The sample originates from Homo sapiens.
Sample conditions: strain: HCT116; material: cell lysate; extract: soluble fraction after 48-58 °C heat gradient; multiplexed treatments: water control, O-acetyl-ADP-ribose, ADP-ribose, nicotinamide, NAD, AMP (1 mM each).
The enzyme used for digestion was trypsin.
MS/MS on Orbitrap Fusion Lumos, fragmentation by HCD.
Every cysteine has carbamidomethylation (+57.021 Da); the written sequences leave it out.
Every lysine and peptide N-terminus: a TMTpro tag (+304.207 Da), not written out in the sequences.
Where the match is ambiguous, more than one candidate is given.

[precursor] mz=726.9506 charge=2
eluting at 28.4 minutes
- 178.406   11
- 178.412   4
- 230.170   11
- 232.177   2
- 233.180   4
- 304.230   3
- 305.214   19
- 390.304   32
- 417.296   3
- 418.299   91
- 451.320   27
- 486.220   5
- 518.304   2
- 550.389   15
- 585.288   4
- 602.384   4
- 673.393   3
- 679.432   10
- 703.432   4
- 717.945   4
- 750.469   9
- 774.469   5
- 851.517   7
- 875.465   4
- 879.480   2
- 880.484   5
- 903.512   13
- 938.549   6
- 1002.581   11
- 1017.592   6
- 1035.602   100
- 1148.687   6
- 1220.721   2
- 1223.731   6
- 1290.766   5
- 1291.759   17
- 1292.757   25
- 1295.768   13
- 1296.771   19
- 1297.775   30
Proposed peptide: LPSTAEVK
How sure: almost certain, 99%
Other possibilities: none in contention
Modifications: only the fixed ones
Monoisotopic mass: 1451.8845 Da
Precursor neutral mass: 1451.887 Da
Assigned peaks: tag ion = 305.214; a1 = 390.304; b1 = 418.299; y1 = 451.320; int(PSTAE) = 486.220; y7^2 = 518.304; y2 = 550.389; int(PSTAEV) = 585.288; b3 = 602.384; y3 = 679.432; b4 = 703.432; prec-H2O^2 = 717.945; y4 = 750.469; b5 = 774.469; y5 = 851.517; b6 = 903.512; y6 = 938.549; b7 = 1002.581; y7-H2O = 1017.592; y7 = 1035.602